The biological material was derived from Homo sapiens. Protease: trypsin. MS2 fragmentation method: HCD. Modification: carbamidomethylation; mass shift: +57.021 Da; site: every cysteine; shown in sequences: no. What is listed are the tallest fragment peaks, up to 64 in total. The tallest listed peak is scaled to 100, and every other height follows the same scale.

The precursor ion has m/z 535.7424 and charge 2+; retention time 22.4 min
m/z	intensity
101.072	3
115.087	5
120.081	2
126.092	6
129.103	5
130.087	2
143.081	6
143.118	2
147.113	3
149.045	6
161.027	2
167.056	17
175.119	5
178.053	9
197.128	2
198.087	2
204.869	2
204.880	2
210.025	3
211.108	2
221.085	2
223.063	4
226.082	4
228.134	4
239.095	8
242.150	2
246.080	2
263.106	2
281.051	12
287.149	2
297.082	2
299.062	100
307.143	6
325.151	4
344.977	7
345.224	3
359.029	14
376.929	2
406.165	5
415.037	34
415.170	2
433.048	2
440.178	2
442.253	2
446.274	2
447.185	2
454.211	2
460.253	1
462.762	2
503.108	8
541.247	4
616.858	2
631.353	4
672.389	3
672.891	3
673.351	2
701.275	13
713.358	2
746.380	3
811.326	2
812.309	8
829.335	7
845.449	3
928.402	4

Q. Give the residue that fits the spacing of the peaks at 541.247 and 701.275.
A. Observed difference: 160.028. Matching residue: cysteine (C) with carbamidomethylation. Residue mass: 160.031.

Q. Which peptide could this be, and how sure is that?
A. {"AAVQCSFCK": "99%"}

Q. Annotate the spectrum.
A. 701.275 y5, 812.309 y6-NH3, 829.335 y6, 307.143 y2, 143.081 b2, 115.087 a2, 406.165 y6-H2O++, 129.103 y1-H2O, 928.402 y7, 541.247 y4, 101.072 imm(Q), 147.113 y1, 811.326 y6-H2O, 454.211 y3, 242.150 b3, 415.170 y6++, 120.081 imm(F), 130.087 y1-NH3

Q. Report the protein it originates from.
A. Zinc finger protein 516 (ZNF516, Q92618), residues 172 to 180.

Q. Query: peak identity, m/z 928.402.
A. It is y7 at m/z 928.402: the last 7 residues (VQCSFCK), charge 1+.

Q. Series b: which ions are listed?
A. b2 and b3.

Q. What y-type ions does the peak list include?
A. y1, y2, y3, y4, y5, y6 and y7.